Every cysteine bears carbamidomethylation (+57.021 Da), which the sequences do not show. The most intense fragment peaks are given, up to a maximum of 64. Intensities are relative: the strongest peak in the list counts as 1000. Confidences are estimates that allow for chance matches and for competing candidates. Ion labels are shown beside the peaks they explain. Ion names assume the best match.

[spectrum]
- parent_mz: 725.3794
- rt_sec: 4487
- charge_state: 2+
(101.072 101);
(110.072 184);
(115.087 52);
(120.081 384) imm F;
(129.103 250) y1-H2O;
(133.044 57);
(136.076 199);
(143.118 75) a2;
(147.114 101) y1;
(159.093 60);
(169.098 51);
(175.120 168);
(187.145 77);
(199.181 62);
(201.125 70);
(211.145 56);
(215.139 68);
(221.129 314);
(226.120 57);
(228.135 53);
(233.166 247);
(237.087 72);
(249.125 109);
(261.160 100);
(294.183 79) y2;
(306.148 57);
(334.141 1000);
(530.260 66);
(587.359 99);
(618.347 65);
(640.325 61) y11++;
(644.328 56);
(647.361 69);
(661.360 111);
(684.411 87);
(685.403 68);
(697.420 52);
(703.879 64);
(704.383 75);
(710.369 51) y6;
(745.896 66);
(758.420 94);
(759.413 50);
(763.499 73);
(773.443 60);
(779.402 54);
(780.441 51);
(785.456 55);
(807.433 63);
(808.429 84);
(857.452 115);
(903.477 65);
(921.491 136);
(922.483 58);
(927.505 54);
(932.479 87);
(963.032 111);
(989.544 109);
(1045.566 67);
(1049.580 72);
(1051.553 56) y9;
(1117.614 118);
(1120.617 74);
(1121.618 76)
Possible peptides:
1) IGPMNNITSDIFK (prob. 90%)
Formula: C64H104N16O20S | Mass error: +7.5 ppm | Intensity explained: 15% | Backbone bonds with an ion: 5 of 12 | Protein match: Isoform 2 of Zinc finger protein 618 (ZNF618, Q5T7W0-2) | Position in protein: 217-229 | Order taken from the database: I1-G2, P3-M4, N5-I7, T8-I11

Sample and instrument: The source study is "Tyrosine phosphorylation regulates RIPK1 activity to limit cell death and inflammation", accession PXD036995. Sample origin: Homo sapiens. The sample: strain: HEK293T; material: cells; genotype: overexpression of Flag-tagged human RIPK1; treatment: anti-Flag pull-down of Flag-RIPK1; extract: anti-Flag immunoprecipitate, in-gel tryptic digest. For digestion, trypsin was used. The peptide ions were fragmented by HCD; the mass spectrometer was Orbitrap Fusion.